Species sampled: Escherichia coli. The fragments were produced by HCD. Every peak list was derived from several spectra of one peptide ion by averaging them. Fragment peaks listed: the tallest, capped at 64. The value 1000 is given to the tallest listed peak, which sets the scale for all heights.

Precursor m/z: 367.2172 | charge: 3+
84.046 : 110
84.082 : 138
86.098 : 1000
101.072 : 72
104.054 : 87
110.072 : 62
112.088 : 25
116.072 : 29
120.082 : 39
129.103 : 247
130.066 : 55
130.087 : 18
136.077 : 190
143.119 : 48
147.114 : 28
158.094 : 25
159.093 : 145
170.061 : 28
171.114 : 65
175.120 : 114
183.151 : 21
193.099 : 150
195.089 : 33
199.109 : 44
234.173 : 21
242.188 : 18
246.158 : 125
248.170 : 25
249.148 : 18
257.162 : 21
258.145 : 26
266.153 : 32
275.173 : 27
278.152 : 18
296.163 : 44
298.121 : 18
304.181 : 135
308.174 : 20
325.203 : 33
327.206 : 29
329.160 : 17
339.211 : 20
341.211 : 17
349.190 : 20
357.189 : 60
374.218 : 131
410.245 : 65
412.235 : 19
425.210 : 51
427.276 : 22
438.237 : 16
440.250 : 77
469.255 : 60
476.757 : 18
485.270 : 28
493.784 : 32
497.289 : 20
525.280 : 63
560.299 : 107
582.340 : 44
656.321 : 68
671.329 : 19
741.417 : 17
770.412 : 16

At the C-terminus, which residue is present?
The residue is arginine (R).

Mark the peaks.
y1+ +R (175.120), y2+ +A (246.158), y3+ +Q (374.218), y4+ +W (560.299), y8++ (493.784), b2+ +IK (242.188), y1-NH3+ (158.094), y3-NH3+ (357.189), y5-NH3+ (671.329), y8-NH3++ (485.270), GL-CO internal (143.119), GL internal (171.114), KGLQ internal (427.276), immonium Q-NH3 (84.046), immonium K-NH3 (84.082), immonium L/I (86.098), immonium Q (101.072), immonium R-NH3 (112.088), immonium W (159.093)

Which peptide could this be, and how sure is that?
IKGLQWQAR, probability 99%

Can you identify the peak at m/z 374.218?
m/z 374.218 is identified as y3+, representing the last 3 residues (QAR), charge 1+.

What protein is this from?
Protein-L-isoaspartate O-methyltransferase (pcm, P0A7A5), residues 106 to 114.